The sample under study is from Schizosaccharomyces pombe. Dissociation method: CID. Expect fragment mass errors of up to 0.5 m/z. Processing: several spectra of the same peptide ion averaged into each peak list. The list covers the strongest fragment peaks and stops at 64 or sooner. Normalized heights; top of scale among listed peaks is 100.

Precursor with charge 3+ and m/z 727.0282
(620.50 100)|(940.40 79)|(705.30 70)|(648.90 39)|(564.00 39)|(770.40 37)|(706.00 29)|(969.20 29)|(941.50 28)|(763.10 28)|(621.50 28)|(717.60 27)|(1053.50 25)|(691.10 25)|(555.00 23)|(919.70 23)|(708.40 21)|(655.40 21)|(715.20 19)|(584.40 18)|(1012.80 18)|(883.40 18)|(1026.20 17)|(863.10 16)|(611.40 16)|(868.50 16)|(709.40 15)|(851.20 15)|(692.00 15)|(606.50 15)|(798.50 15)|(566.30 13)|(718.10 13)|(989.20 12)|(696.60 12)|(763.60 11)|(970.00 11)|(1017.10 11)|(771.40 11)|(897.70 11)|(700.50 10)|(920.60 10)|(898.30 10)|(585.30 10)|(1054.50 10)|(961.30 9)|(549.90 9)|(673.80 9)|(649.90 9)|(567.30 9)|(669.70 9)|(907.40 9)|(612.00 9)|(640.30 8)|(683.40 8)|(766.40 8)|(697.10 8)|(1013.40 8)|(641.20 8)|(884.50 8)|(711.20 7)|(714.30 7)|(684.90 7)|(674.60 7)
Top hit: KEIEEHC(cam)SLLGLDAELVSH
Match confidence: confident
PTMs: carbamidomethylation on C7 | Calculated monoisotopic mass: 2178.0627 Da | Explained intensity: 54% | Backbone bonds with an ion: 13 of 18 | Protein match: Elongation factor 3 (tef3, O94489) | Protein positions: 880-898
Matched peaks: 655.40 (y6); 770.40 (y7); 883.40 (y8); 940.40 (y9); 1053.50 (y10); 1026.20 (y18²⁺); 766.40 (b6); 1013.40 (b8); 564.00 (b9²⁺); 620.50 (b10²⁺); 648.90 (b11²⁺); 705.30 (b12²⁺); 763.10 (b13²⁺); 798.50 (b14²⁺); 863.10 (b15²⁺); 919.70 (b16²⁺); 969.20 (b17²⁺); 1012.80 (b18²⁺); 771.40 (y7 isotope); 884.50 (y8 isotope); 941.50 (y9 isotope); 1054.50 (y10 isotope)